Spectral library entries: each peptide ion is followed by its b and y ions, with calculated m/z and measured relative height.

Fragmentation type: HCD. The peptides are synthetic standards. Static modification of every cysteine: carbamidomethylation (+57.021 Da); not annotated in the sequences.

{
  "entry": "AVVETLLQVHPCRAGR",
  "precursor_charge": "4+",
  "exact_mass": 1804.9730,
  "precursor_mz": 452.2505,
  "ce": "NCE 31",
  "m_z": [171.11,175.12,207.11,270.18,358.68,398.55,427.21,476.75,540.78,597.32,653.86,704.39,768.91],
  "height": [46,16,3,3,25,5,25,32,58,97,38,100,29],
  "annotation": ["b2","y1","y5+++","b3","y6++","y10+++","y7++","y8++","y9++","y10++","y11++","y12++","y13++"]
}

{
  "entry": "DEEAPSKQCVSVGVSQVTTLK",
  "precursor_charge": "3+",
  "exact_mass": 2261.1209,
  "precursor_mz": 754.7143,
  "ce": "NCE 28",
  "m_z": [147.11,245.08,260.20,361.24,374.12,445.16,462.29,516.31,523.22,542.21,561.36,572.75,616.27,689.42,694.31,776.45,787.36,817.45,851.39,875.52,885.39,909.49,932.54,945.01,1009.53,1031.61,1045.43,1118.64,1144.49,1217.71,1231.53],
  "height": [8,52,5,9,53,33,16,5,10,3,9,6,9,8,7,49,15,3,3,17,7,47,100,17,9,18,13,37,7,4,4],
  "annotation": ["y1","b2","y2","y3","b3","b4","y4","y10++","b9++","b5","y5","b10++","b11++","y6","b13++","y7","b15++","y15++","b16++","y8","b8","y17++","y9","y18++","y19++","y10","b9","y11","b10","y12","b11"]
}

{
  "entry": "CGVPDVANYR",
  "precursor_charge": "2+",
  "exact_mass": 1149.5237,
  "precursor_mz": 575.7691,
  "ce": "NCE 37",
  "m_z": [175.12,218.06,317.13,338.18,452.23,523.26,622.33,737.36,834.41],
  "height": [65,77,40,4,6,18,54,23,100],
  "annotation": ["y1","b2","b3","y2","y3","y4","y5","y6","y7"]
}

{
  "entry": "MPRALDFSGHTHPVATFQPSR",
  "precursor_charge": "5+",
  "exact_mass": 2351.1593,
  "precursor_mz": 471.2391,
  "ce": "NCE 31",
  "m_z": [175.12,180.11,244.13,262.15,342.68,359.20,385.20,405.20,450.88,483.23,487.26,507.92,516.26,539.94,556.77,569.32,573.62,607.29,634.33,675.82,684.35,724.35,735.38,773.88,806.42,809.40,831.42,859.93,918.45,975.47,1112.53,1213.58,1350.64],
  "height": [18,10,2,10,1,100,1,1,3,2,6,6,7,13,2,1,4,9,2,38,13,3,1,8,1,11,2,3,1,3,1,3,2],
  "annotation": ["y1","y3++","y4++","y2","b6++","y3","b3","b11+++","b12+++","b13+++","y4","y14+++","b14+++","b15+++","b10++","b5","b16+++","b11++","y5","b12++","b6","b13++","y6","b14++","y7","b15++","b7","b16++","b8","b9","b10","b11","b12"]
}

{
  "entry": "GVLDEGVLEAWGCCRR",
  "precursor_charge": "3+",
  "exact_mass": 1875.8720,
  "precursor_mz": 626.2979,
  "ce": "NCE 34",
  "m_z": [157.10,175.12,270.18,331.22,354.66,385.21,447.69,483.21,491.25,514.25,547.73,604.28,653.81,682.32,708.30,746.84,804.36,851.89,860.90,894.38,965.42,1094.46,1207.55],
  "height": [24,11,7,1,2,3,3,24,2,3,10,29,10,76,2,93,100,2,74,1,1,1,1],
  "annotation": ["b2","y1","b3","y2","y5++","b4","y6++","y7++","y3","b5","y8++","y9++","y10++","y11++","y5","y12++","y13++","b15++","y14++","y6","y7","y8","y9"]
}

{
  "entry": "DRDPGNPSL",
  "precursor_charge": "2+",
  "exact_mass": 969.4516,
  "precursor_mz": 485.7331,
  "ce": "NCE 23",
  "m_z": [132.10,219.13,316.19,328.14,376.67,387.16,420.19,541.24,655.28,839.36],
  "height": [6,2,50,8,13,5,21,4,100,9],
  "annotation": ["y1","y2","y3","b6++","b7++","b3","b8++","b5","b6","b8"]
}

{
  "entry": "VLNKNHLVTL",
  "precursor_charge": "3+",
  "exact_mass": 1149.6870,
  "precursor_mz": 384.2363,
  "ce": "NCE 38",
  "m_z": [132.10,213.16,233.15,327.20,353.70,410.25,455.30,569.34,706.40,819.48],
  "height": [100,43,30,7,23,3,5,15,89,10],
  "annotation": ["y1","b2","y2","b3","b6++","b7++","b4","b5","b6","b7"]
}

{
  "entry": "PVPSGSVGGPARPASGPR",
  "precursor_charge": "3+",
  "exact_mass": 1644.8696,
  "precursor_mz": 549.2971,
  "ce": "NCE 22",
  "m_z": [197.13,294.18,381.21,483.27,511.78,525.27,561.31,604.83,633.34,676.86,687.86,725.38,774.92],
  "height": [27,1,1,1,1,1,1,1,2,2,1,100,1],
  "annotation": ["b2","b3","b4","y10++","y11++","b6","y12++","y13++","y14++","y15++","b16++","y16++","y17++"]
}

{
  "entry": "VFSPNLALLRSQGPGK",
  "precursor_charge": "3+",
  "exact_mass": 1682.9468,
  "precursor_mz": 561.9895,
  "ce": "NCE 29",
  "m_z": [147.11,204.13,247.14,301.19,334.18,358.21,365.20,421.75,478.29,486.27,513.81,545.27,570.35,573.30,627.37,675.90,719.41,729.39,729.40,792.95,842.48,842.48,955.56,955.57,1026.61,1139.69,1253.73,1350.79],
  "height": [2,1,23,3,6,4,1,1,2,1,5,1,7,2,8,49,100,3,3,20,4,4,4,4,5,1,1,1],
  "annotation": ["y1","y2","b2","y3","b3","y4","y7++","y8++","y9++","y5","y10++","b5","y11++","y6","y12++","y13++","y14++","b7","y7","y15++","b8","y8","b9","y9","y10","y11","y12","y13"]
}

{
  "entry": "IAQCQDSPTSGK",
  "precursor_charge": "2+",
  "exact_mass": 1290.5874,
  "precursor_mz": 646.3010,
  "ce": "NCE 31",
  "m_z": [147.11,185.13,204.13,291.17,313.19,473.22,489.27,490.21,554.24,576.30,589.76,601.28,691.33,819.38,979.41,1107.47,1178.51],
  "height": [37,41,23,23,38,10,55,15,49,47,25,9,54,45,100,34,20],
  "annotation": ["y1","b2","y2","y3","b3","b4","y5","y9++","y10++","y6","y11++","b5","y7","y8","y9","y10","y11"]
}